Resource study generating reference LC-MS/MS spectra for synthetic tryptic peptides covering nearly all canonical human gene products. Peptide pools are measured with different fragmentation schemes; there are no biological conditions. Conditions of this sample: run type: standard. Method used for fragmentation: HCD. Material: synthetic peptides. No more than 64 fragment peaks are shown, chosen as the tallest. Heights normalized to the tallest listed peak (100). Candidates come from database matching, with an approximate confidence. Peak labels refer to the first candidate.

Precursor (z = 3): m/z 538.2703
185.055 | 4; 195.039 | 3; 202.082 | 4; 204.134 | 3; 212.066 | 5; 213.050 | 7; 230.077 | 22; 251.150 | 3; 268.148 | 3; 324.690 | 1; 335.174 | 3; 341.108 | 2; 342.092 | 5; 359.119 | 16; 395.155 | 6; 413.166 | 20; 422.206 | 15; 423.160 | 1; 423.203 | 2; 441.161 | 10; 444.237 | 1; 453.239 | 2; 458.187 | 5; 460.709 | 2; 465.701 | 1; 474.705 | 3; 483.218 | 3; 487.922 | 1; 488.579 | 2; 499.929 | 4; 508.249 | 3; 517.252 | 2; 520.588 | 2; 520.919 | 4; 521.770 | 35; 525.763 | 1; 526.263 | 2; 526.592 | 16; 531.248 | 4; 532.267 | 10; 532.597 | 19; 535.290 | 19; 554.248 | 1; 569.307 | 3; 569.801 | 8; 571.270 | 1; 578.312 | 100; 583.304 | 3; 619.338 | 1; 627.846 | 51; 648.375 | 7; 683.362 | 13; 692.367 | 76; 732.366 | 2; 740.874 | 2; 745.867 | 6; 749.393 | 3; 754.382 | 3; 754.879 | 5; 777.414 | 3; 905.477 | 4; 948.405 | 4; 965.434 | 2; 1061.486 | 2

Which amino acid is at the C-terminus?
Lysine, K.

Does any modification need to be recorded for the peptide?
No.

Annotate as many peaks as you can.
204.134 y2 +GK | 335.174 y3 +M | 422.206 y4 +S | 535.290 y5 +L | 268.148 y5^2 | 648.375 y6 +L | 324.690 y6^2 | 777.414 y7 +E | 905.477 y8 +Q | 453.239 y8^2 | 521.770 y9^2 +H | 578.312 y10^2 +L | 627.846 y11^2 +V | 692.367 y12^2 +E | 749.393 y13^2 +N | 499.929 y13^3 | 230.077 b2 +DN | 359.119 b3 +E | 458.187 b4 +V | 571.270 b5 +L | 965.434 b8 +HQE | 483.218 b8^2 | 444.237 y8-H2O^2 | 569.307 y10-H2O^2 | 569.801 y10-NH3^2 | 619.338 y11-NH3^2 | 683.362 y12-H2O^2 | 740.874 y13-NH3^2 | 212.066 b2-H2O | 213.050 b2-NH3 | 341.108 b3-H2O | 342.092 b3-NH3 | 441.161 b4-NH3 | 554.248 b5-NH3 | 948.405 b8-NH3 | 474.705 b8-NH3^2 | 1061.486 b9-NH3 | 531.248 b9-NH3^2 | 202.082 a2 | 532.267 precursor-H2O^3 | 532.597 precursor-NH3^3 | 251.150 int LH | 508.249 int LHQE

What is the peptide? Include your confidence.
DNEVLHQELLSMGK, 99%